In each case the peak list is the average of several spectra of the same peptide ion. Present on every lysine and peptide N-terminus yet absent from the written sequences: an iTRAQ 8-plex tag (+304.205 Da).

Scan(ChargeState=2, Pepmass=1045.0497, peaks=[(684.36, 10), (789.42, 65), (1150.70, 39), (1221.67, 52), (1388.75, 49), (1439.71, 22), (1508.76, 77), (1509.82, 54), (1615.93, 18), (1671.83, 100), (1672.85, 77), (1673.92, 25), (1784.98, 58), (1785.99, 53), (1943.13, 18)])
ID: LYAHFVNAPAPEWNR - 0.90
Calculated monoisotopic mass: 2088.0848 Da
Share of listed intensity explained: 60%
Cleavages seen: 4 of 14
Organism: Arabidopsis thaliana
Order taken from the database: A3-H4, F5-A10, P11-R15
Fragment ions:
y14	1671.83
y13	1508.76
y14 13C	1672.85
b4	789.42
y13 13C	1509.82
b10	1388.75
y5-NH3	684.36

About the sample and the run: Sample source (organism): Arabidopsis thaliana. Peptide fragmentation: CID. The fragment scans are low resolution (about ±0.5 m/z).